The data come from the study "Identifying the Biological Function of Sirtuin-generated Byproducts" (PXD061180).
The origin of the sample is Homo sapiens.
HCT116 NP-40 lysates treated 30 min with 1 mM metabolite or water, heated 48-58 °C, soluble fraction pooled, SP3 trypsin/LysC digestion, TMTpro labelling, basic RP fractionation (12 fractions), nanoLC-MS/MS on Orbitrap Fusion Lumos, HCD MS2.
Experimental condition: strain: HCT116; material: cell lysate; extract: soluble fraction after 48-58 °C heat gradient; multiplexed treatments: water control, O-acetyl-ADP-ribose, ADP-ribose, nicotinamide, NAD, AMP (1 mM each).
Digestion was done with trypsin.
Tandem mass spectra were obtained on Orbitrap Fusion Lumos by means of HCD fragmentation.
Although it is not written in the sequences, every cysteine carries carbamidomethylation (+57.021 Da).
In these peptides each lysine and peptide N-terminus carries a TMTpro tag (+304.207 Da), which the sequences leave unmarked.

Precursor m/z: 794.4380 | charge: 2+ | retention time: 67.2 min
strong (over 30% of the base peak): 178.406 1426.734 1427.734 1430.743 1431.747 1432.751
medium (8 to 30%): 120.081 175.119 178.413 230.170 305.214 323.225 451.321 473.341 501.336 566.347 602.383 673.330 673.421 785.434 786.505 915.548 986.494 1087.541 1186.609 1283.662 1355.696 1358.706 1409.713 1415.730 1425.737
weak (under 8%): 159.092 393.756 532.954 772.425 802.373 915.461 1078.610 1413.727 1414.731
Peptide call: PVTALEYTFSR [99%]
Modifications: only the fixed ones | Elemental formula: C67[13C]7H115N15[15N]2O21 | Monoisotopic mass: 1586.8629 Da | Backbone bonds with an ion: 8 of 10 | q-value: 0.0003
Ion assignments:
| m/z | ion |
|---|---|
| 120.081 | immonium F |
| 175.119 | y1 |
| 305.214 | tag ion |
| 473.341 | a2 |
| 501.336 | b2 |
| 602.383 | b3 |
| 673.330 | y5 |
| 673.421 | b4 |
| 785.434 | p-H2O++ |
| 786.505 | b5 |
| 802.373 | y6 |
| 915.461 | y7 |
| 915.548 | b6 |
| 986.494 | y8 |
| 1078.610 | b7 |
| 1087.541 | y9 |
| 1186.609 | y10 |